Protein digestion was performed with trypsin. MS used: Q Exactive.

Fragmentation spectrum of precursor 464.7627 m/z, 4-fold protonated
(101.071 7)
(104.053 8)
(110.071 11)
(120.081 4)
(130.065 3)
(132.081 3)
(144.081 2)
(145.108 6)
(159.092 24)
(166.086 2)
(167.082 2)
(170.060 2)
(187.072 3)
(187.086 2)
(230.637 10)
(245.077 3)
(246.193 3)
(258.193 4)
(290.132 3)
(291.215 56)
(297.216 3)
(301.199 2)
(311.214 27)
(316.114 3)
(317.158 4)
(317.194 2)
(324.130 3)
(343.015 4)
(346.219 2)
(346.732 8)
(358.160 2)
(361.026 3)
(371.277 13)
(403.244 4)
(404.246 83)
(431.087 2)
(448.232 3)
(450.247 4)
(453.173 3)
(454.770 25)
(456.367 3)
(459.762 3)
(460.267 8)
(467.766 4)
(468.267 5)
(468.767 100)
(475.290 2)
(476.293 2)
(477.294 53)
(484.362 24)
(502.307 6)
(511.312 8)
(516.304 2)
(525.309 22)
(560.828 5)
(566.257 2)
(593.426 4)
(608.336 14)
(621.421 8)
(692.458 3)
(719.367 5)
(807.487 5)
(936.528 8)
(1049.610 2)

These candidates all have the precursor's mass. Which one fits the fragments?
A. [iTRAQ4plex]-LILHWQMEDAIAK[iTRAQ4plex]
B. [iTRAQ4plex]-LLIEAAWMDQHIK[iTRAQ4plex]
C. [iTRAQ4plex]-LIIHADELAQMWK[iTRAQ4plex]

C, that is, [iTRAQ4plex]-LIIHADELAQMWK[iTRAQ4plex]. Ion matches (b and y): 8 for A, 4 for B and 17 for C.

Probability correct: 0.99
Annotation: 468.77 (b7^2+) | 404.25 (b6^2+) | 291.22 (y1) | 477.29 (y2) | 311.21 (b4^2+) | 159.09 (immonium W) | 484.36 (b3) | 525.31 (b8^2+) | 608.34 (y3) | 371.28 (b2) | 110.07 (immonium H) | 230.64 (y2-NH3^2+) | 621.42 (b4) | 346.73 (b5^2+) | 104.05 (immonium M) | 936.53 (b7) | 101.07 (immonium Q) | 145.11 (intact tag) | 719.37 (y4-NH3) | 807.49 (b6) | 560.83 (b9^2+) | 593.43 (a4) | 258.19 (b1) | 692.46 (b5) | 324.13 (internal HAD) | 187.07 (internal AD) | 459.76 (b7-H2O^2+) | 245.08 (internal DE) | 316.11 (internal ADE) | 456.37 (a3) | 453.17 (internal HADE) | 358.16 (internal DEL) | 1049.61 (b8) | 516.30 (b8-H2O^2+)